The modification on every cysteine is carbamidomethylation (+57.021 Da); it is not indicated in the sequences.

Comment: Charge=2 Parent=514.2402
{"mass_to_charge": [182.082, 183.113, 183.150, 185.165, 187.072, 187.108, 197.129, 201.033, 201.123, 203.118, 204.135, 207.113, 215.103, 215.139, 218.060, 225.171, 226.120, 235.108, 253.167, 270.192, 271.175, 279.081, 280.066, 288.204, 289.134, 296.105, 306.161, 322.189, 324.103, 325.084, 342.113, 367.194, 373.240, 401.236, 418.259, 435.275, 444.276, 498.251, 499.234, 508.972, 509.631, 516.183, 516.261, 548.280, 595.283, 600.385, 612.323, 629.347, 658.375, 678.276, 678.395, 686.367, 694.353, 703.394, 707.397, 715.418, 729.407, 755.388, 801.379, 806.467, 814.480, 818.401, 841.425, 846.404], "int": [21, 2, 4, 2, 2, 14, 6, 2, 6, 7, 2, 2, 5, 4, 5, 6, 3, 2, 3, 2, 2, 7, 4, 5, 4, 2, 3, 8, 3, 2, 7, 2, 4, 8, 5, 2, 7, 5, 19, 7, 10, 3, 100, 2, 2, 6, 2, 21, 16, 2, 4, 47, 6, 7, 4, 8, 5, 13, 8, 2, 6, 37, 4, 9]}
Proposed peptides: {"RLMDLGCY": "99%"}
Mods: only the fixed ones | Molecular formula: C43H70N12O13S2 | Matched intensity: 58% | Backbone bonds with an ion: 6 of 7 | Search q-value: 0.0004
Peak labels:
182.082  y1
218.060  internal GC
253.167  b2-NH3
270.192  b2
324.103  y2-H2O
342.113  y2
373.240  a3
401.236  b3
498.251  b4-H2O
499.234  b4-NH3
516.261  b4
612.323  b5-NH3
629.347  b5
658.375  a6
686.367  b6
818.401  a7
846.404  b7

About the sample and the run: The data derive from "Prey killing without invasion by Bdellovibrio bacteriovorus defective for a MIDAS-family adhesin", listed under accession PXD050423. Digestion of the proteins employed trypsin. Measured on Q Exactive (HCD).